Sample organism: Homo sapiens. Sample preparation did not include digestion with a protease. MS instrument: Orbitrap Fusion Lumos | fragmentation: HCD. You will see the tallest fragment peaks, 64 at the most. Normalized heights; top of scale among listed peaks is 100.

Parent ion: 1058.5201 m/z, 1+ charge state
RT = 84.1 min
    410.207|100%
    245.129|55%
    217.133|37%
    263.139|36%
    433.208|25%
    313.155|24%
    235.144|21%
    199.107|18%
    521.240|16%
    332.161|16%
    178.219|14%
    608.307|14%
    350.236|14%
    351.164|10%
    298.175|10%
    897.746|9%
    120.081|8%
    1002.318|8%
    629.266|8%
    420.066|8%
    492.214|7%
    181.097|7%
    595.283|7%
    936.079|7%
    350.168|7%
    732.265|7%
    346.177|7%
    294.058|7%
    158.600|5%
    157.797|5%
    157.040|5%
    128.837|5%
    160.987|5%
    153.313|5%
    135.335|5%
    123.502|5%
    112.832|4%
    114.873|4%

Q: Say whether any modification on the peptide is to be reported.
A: No modifications to list.

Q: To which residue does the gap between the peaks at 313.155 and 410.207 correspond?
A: The match is proline (P): gap 97.052, residue mass 97.053.

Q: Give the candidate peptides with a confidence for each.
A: VYSTPTPFF (secure)

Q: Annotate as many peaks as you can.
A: 313.155 [y2], 410.207 [y3], 608.307 [y5], 263.139 [b2], 350.168 [b3], 433.208 [b4-H2O], 235.144 [a2], 181.097 [internal TP-H2O], 199.107 [internal TP], 217.133 [internal PF-CO], 245.129 [internal PF], 346.177 [internal TPF], 120.081 [Imm-F]

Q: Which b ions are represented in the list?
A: b2 and b3.

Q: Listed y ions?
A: y2, y3 and y5.

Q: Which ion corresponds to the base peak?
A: m/z 410.207 is due to y3, that is, the last 3 residues (PFF), charge 1+.